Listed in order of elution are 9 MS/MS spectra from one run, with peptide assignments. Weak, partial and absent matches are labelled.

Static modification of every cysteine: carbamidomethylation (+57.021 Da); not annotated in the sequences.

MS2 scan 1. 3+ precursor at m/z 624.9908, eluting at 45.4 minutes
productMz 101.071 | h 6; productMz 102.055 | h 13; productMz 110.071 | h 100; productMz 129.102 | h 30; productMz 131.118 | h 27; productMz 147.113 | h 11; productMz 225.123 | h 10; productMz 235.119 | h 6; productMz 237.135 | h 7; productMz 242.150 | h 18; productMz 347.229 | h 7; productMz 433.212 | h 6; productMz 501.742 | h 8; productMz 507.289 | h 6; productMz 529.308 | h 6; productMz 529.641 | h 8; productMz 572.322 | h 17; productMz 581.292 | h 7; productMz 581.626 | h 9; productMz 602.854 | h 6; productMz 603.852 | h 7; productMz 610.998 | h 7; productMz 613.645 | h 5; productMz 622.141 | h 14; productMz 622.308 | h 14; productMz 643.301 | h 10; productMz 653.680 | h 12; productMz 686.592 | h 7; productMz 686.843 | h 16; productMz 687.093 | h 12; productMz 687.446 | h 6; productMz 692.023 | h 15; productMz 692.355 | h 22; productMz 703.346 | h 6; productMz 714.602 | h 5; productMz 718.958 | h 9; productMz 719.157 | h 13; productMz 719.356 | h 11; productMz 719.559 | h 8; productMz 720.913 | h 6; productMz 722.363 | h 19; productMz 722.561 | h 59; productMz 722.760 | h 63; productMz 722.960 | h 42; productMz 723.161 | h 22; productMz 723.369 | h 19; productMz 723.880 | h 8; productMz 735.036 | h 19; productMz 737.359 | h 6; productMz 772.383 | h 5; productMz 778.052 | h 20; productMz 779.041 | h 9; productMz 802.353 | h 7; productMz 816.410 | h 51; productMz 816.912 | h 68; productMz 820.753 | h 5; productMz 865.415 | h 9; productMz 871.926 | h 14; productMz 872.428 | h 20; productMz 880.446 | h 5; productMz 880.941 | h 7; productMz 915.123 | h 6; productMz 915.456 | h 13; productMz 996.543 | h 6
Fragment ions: {"y1 +K": 147.113, "y3 +TV": 347.229, "y7": 687.446, "y15++": 816.410, "y16++ +Q": 880.446, "b2 +LQ": 242.150, "y1-H2O": 129.102, "y16-NH3++": 871.926, "b2-NH3": 225.123, "imm. Q": 101.071, "imm. E": 102.055, "y15++ iso1": 816.912, "y16-NH3++ iso1": 872.428, "y16++ iso1": 880.941}
Leading candidate: LQGENEEEEKGAIVTVK
Reliability: highly likely
Not ruled out: none
Calculated mass: 1871.9476 Da; Neutral mass: 1871.951 Da

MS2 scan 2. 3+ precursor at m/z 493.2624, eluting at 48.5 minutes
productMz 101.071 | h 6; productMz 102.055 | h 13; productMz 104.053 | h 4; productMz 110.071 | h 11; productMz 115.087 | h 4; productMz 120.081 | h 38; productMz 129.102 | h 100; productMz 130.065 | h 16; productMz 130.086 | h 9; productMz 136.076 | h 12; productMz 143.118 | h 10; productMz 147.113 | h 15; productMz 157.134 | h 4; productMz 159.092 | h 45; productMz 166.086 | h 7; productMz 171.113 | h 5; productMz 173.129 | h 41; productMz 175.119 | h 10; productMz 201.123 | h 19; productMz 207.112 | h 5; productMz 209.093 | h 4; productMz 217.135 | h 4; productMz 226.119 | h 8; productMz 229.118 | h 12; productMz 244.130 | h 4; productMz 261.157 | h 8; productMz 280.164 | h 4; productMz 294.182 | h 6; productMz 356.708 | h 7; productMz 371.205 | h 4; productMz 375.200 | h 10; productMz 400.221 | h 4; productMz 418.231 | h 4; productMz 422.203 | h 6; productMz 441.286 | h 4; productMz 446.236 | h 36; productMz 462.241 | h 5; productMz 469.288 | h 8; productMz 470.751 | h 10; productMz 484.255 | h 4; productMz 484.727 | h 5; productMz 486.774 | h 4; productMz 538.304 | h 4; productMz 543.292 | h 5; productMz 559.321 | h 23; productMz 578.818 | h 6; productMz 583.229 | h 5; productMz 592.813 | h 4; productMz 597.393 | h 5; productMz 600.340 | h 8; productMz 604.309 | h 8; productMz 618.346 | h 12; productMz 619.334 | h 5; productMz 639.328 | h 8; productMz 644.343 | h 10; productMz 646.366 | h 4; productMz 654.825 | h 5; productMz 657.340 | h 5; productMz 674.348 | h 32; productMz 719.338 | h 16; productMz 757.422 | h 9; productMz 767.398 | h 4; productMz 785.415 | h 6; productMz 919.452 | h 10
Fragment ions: {"y1 +K": 147.113, "y2 +N": 261.157, "y3 +N": 375.200, "y4 +A": 446.236, "y5 +L": 559.321, "y5++": 280.164, "y6 +D": 674.348, "y11++": 639.328, "b2 +SI": 201.123, "b6": 618.346, "b8 +WD": 919.452, "y1-H2O": 129.102, "y1-NH3": 130.086, "y2-NH3": 244.130, "y7-NH3++": 422.203, "b6-H2O": 600.340, "a2": 173.129, "internal DL": 229.118, "internal KTTS": 418.231, "imm. W": 159.092}
Leading candidate: SIKTTSWDLANNK
Reliability: almost certain
Not ruled out: none
Calculated mass: 1476.7573 Da; Neutral mass: 1476.765 Da

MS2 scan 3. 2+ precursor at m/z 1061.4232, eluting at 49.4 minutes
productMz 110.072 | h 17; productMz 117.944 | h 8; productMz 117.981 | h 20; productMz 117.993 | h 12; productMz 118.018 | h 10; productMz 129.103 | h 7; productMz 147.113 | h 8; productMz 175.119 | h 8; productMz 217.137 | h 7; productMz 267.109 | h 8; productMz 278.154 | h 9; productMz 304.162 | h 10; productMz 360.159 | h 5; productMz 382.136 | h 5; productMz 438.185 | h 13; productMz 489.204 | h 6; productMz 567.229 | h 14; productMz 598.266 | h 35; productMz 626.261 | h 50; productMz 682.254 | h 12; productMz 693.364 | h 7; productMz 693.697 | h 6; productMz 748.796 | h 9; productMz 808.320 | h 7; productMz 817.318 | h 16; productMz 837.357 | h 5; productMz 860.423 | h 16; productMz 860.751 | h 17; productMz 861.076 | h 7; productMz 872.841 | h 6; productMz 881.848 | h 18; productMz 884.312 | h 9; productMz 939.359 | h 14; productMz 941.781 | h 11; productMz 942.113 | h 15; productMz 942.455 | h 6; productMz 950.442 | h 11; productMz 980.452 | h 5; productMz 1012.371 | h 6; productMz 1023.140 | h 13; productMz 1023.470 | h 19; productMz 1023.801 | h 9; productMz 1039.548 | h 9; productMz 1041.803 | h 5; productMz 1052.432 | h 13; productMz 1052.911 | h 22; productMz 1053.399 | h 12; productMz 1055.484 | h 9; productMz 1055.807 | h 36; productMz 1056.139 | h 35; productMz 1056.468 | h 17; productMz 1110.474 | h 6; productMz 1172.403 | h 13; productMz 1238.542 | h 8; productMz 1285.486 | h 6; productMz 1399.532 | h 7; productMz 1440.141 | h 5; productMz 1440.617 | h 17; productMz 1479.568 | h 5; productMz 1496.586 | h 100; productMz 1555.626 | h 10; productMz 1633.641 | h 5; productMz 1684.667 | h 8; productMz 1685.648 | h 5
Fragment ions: {"y1 +K": 147.113, "y2 +M": 278.154, "y3 +C": 438.185, "y4 +E": 567.229, "y5 +D": 682.254, "y7 +SD": 884.312, "y8 +Q": 1012.371, "y9 +C": 1172.403, "y10 +L": 1285.486, "y11 +N": 1399.532, "y12 +P": 1496.586, "y12++": 748.796, "y13 +H": 1633.641, "y13++": 817.318, "y14++ +E": 881.848, "y15++ +D": 939.359, "b3 +MID": 360.159, "b4 +E": 489.204, "b5 +H": 626.261, "b7 +PN": 837.357, "b8 +L": 950.442, "b9 +C": 1110.474, "b10 +Q": 1238.542, "b13 +SDD": 1555.626, "b14 +E": 1684.667, "y1-H2O": 129.103, "y12-NH3": 1479.568, "y13-H2O++": 808.320, "y14-H2O++": 872.841, "a2": 217.137, "a5": 598.266, "parent-NH3++": 1052.911, "internal EH": 267.109, "internal DEH": 382.136, "imm. H": 110.072}
Leading candidate: MIDEHPNLCQSDDECMK
Reliability: almost certain
Not ruled out: none
Calculated mass: 2120.8271 Da; Neutral mass: 2120.832 Da

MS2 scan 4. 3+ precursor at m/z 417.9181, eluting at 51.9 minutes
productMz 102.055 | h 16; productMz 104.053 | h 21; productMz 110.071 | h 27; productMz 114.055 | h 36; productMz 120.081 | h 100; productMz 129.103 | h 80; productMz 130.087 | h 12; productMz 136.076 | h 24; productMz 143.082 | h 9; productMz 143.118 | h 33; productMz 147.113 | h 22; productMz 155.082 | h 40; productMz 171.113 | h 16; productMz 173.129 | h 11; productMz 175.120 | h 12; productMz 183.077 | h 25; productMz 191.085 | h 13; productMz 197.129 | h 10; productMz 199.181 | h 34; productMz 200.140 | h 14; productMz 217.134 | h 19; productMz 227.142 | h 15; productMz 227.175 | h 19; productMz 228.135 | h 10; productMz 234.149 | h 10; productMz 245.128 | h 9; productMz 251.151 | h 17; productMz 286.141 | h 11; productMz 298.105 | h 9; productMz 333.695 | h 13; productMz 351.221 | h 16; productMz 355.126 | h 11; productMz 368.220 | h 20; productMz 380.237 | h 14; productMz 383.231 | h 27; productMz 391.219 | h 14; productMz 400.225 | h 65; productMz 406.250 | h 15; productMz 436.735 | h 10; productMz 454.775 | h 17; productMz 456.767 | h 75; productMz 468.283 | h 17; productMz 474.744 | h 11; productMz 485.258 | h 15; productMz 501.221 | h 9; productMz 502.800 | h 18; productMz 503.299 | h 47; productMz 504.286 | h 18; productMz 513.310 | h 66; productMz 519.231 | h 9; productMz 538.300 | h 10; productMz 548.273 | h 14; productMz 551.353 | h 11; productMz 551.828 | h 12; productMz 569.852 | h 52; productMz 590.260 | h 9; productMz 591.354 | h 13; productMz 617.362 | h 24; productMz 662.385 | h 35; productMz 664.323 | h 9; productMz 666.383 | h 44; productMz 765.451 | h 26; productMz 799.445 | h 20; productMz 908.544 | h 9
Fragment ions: {"y1 +K": 147.113, "y5": 591.354, "y6 +A": 662.385, "y7 +H": 799.445, "y7++": 400.225, "y8++ +L": 456.767, "y9++ +I": 513.310, "y10++ +L": 569.852, "y10+++": 380.237, "b1 +[Acetyl]-A": 114.055, "b2 +L": 227.142, "y1-H2O": 129.103, "y1-NH3": 130.087, "y7-H2O++": 391.219, "imm. H": 110.071}
Leading candidate: [Acetyl]-ALILHATKTNK
Reliability: almost certain
Not ruled out: none
Calculated mass: 1250.7347 Da; Neutral mass: 1250.732 Da

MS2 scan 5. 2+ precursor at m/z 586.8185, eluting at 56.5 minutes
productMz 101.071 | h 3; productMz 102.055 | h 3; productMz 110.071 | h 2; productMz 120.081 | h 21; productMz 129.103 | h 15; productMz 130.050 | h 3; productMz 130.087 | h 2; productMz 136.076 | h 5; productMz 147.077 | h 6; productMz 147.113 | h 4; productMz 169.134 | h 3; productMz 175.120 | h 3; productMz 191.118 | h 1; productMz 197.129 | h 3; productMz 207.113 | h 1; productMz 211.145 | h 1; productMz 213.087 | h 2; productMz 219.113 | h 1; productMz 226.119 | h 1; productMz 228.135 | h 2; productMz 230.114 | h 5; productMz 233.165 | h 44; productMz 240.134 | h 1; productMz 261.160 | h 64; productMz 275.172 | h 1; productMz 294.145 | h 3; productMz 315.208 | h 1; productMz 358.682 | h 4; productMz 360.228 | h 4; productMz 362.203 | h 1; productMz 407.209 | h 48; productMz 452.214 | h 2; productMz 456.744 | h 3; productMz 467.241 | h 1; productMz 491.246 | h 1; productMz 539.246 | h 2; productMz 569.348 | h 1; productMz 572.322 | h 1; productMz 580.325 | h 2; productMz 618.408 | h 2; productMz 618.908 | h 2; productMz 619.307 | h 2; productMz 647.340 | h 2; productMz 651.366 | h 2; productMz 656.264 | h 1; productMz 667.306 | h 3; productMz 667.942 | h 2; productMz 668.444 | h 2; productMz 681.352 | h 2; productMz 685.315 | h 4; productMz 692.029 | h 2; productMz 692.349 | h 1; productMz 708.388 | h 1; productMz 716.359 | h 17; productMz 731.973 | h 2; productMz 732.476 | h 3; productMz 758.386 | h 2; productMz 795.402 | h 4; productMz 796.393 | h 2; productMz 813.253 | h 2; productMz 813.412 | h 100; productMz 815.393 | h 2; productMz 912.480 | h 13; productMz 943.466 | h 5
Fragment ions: {"y1 +K": 147.113, "y2 +Q": 275.172, "y3 +S": 362.203, "y4 +E": 491.246, "y5 +Q": 619.307, "y6 +P": 716.359, "y6++": 358.682, "y7 +P": 813.412, "y7++": 407.209, "y8 +V": 912.480, "y8++": 456.744, "b2 +FL": 261.160, "b3 +V": 360.228, "y1-H2O": 129.103, "y1-NH3": 130.087, "y7-H2O": 795.402, "a2": 233.165, "internal VP-CO": 169.134, "internal VP": 197.129, "internal PQ": 226.119, "internal PPQE": 452.214, "internal PPQES": 539.246, "internal PPQESQ": 667.306, "imm. Q": 101.071, "imm. E": 102.055, "imm. F": 120.081}
Leading candidate: FLVPPQESQK
Reliability: almost certain
Not ruled out: none
Calculated mass: 1171.6237 Da; Neutral mass: 1171.622 Da

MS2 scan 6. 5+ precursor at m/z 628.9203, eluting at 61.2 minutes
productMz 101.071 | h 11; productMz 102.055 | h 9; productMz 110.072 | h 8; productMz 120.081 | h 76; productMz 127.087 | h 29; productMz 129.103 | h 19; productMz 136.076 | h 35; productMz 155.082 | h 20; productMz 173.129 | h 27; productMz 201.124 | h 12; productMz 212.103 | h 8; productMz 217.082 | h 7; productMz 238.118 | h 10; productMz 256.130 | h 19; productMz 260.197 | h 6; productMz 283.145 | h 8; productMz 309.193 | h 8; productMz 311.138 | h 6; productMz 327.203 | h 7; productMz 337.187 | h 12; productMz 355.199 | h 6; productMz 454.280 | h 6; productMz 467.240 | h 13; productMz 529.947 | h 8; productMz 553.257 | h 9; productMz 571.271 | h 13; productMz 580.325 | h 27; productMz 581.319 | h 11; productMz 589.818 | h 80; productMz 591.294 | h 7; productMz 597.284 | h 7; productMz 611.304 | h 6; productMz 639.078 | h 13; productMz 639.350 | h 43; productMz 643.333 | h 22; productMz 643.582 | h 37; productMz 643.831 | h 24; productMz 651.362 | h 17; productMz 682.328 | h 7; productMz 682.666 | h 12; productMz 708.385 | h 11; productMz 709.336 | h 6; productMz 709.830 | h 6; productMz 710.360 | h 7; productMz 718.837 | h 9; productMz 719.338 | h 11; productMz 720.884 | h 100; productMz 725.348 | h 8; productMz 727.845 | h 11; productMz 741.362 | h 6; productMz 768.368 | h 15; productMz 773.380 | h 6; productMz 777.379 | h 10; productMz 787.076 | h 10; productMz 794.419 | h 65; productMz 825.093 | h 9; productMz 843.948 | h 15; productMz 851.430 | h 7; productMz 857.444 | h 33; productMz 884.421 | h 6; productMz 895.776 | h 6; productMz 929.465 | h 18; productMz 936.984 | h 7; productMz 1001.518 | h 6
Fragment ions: {"y2 +LK": 260.197, "y4 +GH": 454.280, "y10++": 589.818, "y11++ +V": 639.350, "y12++ +Y": 720.884, "y13++ +F": 794.419, "y13+++": 529.947, "y14++ +V": 843.948, "y16++ +GE": 936.984, "y20+++": 787.076, "y21+++ +N": 825.093, "y22+++ +P": 857.444, "y23+++ +D": 895.776, "y24+++ +T": 929.465, "b2 +GP": 155.082, "b3 +T": 256.130, "b4 +V": 355.199, "b6 +TD": 571.271, "b14++": 727.845, "b15++ +V": 777.379, "y1-H2O": 129.103, "b3-H2O": 238.118, "b4-H2O": 337.187, "b6-H2O": 553.257, "b14-H2O++": 718.837, "b14-NH3++": 719.338, "b15-H2O++": 768.368, "a2": 127.087, "a4": 327.203, "internal TV-CO": 173.129, "internal TV": 201.124, "internal PN": 212.103, "internal TD": 217.082, "internal FY-CO": 283.145, "internal FY": 311.138, "internal PTVTDP": 611.304, "imm. Q": 101.071, "imm. E": 102.055, "imm. H": 110.072, "imm. F": 120.081, "imm. Y": 136.076}
Leading candidate: GPTVTDPNTEKQGEVFYVPRDENLGHLK
Reliability: almost certain
Not ruled out: none
Calculated mass: 3139.5574 Da; Neutral mass: 3139.565 Da

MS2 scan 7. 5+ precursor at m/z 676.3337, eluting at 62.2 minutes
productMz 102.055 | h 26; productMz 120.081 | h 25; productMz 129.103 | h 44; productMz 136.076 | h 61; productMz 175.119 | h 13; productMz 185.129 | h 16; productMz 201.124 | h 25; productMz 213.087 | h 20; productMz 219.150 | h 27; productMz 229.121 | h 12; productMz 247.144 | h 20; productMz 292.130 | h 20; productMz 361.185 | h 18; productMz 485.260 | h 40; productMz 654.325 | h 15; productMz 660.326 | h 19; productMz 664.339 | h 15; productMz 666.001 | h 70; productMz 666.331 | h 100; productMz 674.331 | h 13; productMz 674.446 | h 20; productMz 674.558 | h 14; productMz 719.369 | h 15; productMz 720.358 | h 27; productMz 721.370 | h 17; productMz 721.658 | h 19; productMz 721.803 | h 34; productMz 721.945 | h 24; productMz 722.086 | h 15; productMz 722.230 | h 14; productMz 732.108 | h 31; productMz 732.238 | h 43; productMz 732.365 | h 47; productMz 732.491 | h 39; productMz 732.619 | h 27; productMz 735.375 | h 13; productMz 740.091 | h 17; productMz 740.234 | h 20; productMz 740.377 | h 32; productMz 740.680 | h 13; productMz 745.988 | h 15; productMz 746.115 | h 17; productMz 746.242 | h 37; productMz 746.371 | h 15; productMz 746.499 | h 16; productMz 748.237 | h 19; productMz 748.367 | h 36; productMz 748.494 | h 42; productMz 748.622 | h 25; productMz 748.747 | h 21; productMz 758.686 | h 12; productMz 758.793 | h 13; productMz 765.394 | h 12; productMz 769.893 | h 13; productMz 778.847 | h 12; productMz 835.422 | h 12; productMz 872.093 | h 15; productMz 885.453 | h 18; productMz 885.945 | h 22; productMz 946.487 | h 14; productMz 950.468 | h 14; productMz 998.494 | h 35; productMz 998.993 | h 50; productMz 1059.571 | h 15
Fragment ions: {"y15++": 885.453, "y17++ +PE": 998.494, "y17+++": 666.001, "y18+++ +Y": 720.358, "b2 +VF": 247.144, "b7": 765.394, "y1-H2O": 129.103, "b7-NH3": 748.367, "a2": 219.150, "imm. E": 102.055, "imm. F": 120.081, "imm. Y": 136.076, "y17+++ iso1": 666.331, "y17++ iso1": 998.993}
Leading candidate: VFYLAGNPDIEYPETMQQQQQQKSHGGRK
Reliability: about even
Not ruled out: none
Neutral mass: 3376.632 Da

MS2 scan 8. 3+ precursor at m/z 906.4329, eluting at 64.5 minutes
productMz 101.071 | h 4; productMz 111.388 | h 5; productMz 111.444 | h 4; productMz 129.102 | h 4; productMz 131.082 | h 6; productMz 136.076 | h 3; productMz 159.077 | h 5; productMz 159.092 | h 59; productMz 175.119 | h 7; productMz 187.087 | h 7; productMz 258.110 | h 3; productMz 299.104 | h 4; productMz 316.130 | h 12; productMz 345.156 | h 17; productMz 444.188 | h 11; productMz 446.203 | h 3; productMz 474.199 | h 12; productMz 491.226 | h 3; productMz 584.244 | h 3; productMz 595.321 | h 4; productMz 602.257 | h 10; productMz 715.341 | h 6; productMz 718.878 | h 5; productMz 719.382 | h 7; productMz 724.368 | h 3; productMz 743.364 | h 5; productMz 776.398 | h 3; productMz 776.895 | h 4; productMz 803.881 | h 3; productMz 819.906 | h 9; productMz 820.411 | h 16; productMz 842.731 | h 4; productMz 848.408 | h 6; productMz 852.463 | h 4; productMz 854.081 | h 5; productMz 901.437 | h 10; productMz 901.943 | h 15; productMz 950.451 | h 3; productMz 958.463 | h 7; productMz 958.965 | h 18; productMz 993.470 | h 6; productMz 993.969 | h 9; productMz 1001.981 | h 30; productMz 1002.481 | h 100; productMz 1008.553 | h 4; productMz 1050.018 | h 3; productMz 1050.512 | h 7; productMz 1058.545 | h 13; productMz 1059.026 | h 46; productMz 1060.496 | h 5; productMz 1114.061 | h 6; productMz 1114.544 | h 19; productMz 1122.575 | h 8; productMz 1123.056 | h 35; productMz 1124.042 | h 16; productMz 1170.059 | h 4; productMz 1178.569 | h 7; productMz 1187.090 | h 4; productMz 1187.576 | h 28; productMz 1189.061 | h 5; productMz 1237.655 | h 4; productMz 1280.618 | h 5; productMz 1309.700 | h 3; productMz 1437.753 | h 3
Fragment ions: {"y1 +R": 175.119, "y4 +KYE": 595.321, "y5 +E": 724.368, "y6 +K": 852.463, "y8 +GV": 1008.553, "y10 +TQ": 1237.655, "y12++ +QA": 718.878, "y13++ +D": 776.398, "y14++ +S": 819.906, "y15++ +Y": 901.437, "y16++ +N": 958.463, "y17++ +S": 1001.981, "b2 +SA": 159.077, "b3 +W": 345.156, "b4 +E": 474.199, "b5 +Q": 602.257, "b6 +I": 715.341, "y17-NH3++": 993.470, "y18-NH3++": 1050.018, "y20-NH3++": 1178.569, "b5-H2O": 584.244, "a2": 131.082, "a4": 446.203, "internal WEQ": 444.188, "imm. Q": 101.071, "imm. Y": 136.076, "imm. W": 159.092, "y12++ iso1": 719.382, "y13++ iso1": 776.895, "y14++ iso1": 820.411, "y15++ iso1": 901.943, "y17-NH3++ iso1": 993.969, "y18-NH3++ iso1": 1050.512}
Leading candidate: SAWEQISNYSDQATQGVKEKYER
Reliability: almost certain
Not ruled out: none
Calculated mass: 2716.2729 Da; Neutral mass: 2716.277 Da

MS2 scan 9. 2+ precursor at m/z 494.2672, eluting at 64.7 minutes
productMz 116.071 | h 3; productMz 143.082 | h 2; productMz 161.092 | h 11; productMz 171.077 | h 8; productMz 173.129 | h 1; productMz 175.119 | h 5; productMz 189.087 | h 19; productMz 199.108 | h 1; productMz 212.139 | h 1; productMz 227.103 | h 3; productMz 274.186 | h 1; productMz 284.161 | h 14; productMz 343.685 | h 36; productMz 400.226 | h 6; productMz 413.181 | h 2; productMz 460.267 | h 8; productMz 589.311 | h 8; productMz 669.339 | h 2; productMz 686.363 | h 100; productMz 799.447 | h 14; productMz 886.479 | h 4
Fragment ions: {"y1 +R": 175.119, "y2 +V": 274.186, "y3 +W": 460.267, "y4 +E": 589.311, "y5 +P": 686.363, "y5++": 343.685, "y6 +L": 799.447, "y6++": 400.226, "y7 +S": 886.479, "b2 +TS": 189.087, "y5-NH3": 669.339, "b2-H2O": 171.077, "b3-H2O": 284.161, "a2": 161.092, "internal PE-CO": 199.108, "internal PE": 227.103, "internal PEW": 413.181}
Leading candidate: TSLPEWVR
Reliability: almost certain
Not ruled out: none
Calculated mass: 986.5185 Da; Neutral mass: 986.520 Da

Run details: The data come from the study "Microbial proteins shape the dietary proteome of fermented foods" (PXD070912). Sample details: material: tempeh; extract: SDS lysate, S-Trap tryptic peptides. Enzymatic digestion was performed using trypsin. The mass spectrometer used was Orbitrap Exploris 480, with HCD as the fragmentation method.